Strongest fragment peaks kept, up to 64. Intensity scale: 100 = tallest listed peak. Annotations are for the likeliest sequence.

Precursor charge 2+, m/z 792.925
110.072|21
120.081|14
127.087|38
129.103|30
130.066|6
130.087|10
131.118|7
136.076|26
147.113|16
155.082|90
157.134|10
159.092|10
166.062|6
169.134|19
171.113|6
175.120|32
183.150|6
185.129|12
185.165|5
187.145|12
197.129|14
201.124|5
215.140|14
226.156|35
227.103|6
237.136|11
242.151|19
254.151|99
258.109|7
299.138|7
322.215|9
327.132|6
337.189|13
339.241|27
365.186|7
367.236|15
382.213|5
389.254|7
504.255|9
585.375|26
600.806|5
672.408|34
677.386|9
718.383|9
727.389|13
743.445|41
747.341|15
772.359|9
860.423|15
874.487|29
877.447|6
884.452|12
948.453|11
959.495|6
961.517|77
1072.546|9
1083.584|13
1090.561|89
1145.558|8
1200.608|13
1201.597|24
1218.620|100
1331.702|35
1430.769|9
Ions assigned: 175.120 y1, 389.254 y3, 585.375 y5, 672.408 y6, 743.445 y7, 874.487 y8, 961.517 y9, 1090.561 y10, 1218.620 y11, 1331.702 y12, 1430.769 y13, 155.082 b2, 254.151 b3, 367.236 b4, 1072.546 y10-H2O, 1200.608 y11-H2O, 1201.597 y11-NH3, 600.806 y11-H2O 2+, 127.087 a2, 226.156 a3, 339.241 a4, 169.134 internal PV-CO, 187.145 internal TL-CO, 197.129 internal PV, 201.124 internal VT, 215.140 internal TL, 242.151 internal IQ, 258.109 internal QE
Peptide: GPVIQESMASPVTLR, probability 0.99
PTMs: none | Elemental formula: C68H117N19O22S | Calculated mass: 1583.8341 Da | Share of listed intensity explained: 71% | Backbone bonds with an ion: 11 of 14 | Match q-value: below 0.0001 | Order not shown by the fragments: G1-P2, P11-V12, T13-L14

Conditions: Protease used: trypsin. Precursors were fragmented using HCD.